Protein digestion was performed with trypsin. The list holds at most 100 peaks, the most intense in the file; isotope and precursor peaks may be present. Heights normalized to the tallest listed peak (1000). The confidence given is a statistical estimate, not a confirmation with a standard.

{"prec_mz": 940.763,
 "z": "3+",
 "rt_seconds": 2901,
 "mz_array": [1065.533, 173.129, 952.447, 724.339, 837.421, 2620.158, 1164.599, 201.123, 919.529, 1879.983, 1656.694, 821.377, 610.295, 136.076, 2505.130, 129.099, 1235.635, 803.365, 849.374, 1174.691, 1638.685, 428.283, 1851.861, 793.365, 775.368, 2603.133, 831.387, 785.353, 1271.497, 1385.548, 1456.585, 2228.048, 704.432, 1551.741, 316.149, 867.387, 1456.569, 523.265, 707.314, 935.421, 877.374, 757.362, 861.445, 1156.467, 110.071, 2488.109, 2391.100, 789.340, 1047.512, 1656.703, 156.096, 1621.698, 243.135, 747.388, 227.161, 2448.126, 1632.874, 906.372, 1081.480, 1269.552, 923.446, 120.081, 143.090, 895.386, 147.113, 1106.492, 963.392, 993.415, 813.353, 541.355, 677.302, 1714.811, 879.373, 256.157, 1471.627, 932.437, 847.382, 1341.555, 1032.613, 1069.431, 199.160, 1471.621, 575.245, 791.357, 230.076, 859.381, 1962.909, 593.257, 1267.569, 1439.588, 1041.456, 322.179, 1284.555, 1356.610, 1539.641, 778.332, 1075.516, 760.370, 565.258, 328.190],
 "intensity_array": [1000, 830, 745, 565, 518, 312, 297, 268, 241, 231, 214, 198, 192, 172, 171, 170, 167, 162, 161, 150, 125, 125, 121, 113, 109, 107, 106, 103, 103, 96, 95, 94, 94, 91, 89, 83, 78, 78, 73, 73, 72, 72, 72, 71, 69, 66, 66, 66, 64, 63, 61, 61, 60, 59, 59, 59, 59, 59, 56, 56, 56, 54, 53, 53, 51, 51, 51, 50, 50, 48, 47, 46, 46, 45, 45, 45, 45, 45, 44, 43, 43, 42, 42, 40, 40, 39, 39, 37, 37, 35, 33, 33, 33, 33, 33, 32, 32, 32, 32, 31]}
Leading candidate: SLDGGYTFQHYSDNAVLDINSSNFR (firm)
Mods: none
Molecular formula: C123H178N34O43
Bond coverage: 17 of 24
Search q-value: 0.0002
Specificity: one end was not made by the enzyme
What each peak is: y4 (523.265), y5 (610.295), y6 (724.339), y7 (837.421), y8 (952.447), y9 (1065.533), y10 (1164.599), y11 (1235.635), y14 (1551.741), y15 (1714.811), y16 (1851.861), y19 (2228.048), y20 (2391.100), y21 (2448.126), y22 (2505.130), y23 (2620.158), b2 (201.123), b3 (316.149), b6 (593.257), b10 (1106.492), b11 (1269.552), b13 (1471.621), b15 (1656.694), y6-NH3 (707.314), y8-NH3 (935.421), y9-H2O (1047.512), y17-NH3 (1962.909), y22-NH3 (2488.109), y23-NH3 (2603.133), b6-H2O (575.245), b15-H2O (1638.685), a2 (173.129), a6 (565.258), internal DN (230.076), internal VLD (328.190), H immonium (110.071), F immonium (120.081), Y immonium (136.076)